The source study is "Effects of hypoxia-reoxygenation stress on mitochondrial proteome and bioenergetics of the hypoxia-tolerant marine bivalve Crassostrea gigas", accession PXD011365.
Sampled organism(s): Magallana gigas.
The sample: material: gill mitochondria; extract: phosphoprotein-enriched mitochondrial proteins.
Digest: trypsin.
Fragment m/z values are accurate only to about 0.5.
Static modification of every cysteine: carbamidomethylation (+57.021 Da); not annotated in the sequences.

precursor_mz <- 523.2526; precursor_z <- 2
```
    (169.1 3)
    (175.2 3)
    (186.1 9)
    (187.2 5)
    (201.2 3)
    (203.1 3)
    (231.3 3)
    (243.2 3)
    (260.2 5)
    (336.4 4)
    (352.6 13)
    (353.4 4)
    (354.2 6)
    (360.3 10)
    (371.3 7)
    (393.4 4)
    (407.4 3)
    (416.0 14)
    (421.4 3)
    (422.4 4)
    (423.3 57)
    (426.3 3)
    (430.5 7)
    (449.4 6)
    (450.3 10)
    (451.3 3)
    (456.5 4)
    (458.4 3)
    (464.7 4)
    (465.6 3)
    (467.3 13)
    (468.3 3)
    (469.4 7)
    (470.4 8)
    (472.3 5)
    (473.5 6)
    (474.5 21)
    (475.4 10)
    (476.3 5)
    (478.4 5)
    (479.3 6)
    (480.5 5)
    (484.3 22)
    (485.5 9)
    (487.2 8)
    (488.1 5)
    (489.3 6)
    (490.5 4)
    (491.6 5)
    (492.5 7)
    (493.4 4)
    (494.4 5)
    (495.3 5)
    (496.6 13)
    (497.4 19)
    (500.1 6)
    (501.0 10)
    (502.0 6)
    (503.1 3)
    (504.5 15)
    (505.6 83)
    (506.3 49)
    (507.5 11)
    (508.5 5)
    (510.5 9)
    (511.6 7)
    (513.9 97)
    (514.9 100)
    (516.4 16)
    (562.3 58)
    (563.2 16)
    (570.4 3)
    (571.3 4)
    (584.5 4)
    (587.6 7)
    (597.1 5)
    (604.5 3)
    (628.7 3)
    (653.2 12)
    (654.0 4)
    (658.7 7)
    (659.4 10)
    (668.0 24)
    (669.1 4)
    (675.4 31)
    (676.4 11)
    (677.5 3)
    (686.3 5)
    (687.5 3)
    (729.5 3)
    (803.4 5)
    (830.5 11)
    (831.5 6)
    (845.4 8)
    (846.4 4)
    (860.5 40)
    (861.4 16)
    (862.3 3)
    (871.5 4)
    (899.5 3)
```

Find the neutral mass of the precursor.
M = (m/z − 1.00728) × 2 = 1044.491 Da.

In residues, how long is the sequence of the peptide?
10 residues long.

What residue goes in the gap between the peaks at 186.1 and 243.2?
The spacing comes out at 57.1. That corresponds to glycine (G), residue mass 57.0.

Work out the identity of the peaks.
175.2: y1 +R
360.3: y3 +GQ
562.3: y5 +SD
675.4: y6 +I
803.4: y7 +Q
860.5: y8 +G
186.1: b2 +GQ
243.2: b3 +G
371.3: b4 +Q
484.3: b5 +I
571.3: b6 +S
686.3: b7 +D
871.5: b9 +GQ
169.1: b2-NH3
354.2: b4-NH3
467.3: b5-NH3
513.9: prec-H2O++
468.3: b5-NH3 isotope
485.5: b5 isotope
563.2: y5 isotope
676.4: y6 isotope
861.4: y8 isotope

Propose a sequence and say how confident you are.
1) GQGQISDGQR (confidence 99%)

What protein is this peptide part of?
Protein SEC13 homolog (CGI_10012685, K1R2G9), residues 1018 to 1027 (not unique: other genes encoding it, 3).